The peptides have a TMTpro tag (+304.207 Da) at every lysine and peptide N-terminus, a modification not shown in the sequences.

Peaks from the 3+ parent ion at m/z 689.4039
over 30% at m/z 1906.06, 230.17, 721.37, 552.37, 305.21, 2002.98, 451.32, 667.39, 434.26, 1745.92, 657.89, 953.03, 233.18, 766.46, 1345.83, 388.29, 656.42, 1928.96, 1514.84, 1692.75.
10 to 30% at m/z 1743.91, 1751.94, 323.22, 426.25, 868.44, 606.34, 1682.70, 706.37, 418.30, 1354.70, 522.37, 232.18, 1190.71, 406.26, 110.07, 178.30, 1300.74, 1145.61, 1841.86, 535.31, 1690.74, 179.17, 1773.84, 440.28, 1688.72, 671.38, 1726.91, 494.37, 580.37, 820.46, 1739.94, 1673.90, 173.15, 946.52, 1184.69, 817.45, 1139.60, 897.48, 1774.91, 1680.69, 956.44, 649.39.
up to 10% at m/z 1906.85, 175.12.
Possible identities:
1. ETADFKVDTK | 0.99
Mods: only the fixed ones
Chemical formula: C74[13C]21H155N15[15N]6O28
Mass error: +1.0 ppm
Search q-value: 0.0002
Peak labels: 451.32: y1; 552.37: y2; 667.39: y3; 766.46: y4; 1345.83: y6; 434.26: b1; 535.31: b2; 606.34: b3; 721.37: b4; 868.44: b5; 1300.74: b6; 1514.84: b8; 649.39: y3-H2O; 406.26: a1; 305.21: whole tag

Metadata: The sample comes from Mus musculus. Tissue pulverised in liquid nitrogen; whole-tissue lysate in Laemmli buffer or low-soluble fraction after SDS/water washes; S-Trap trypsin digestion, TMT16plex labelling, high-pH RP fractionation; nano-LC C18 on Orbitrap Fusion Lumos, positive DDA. Recorded for this sample: strain: C57BL/6J; genotype: wild type; mixed in run: ages 6, 15, 24 and 30 months. The digesting enzyme was trypsin. Spectrometer: Orbitrap Fusion Lumos.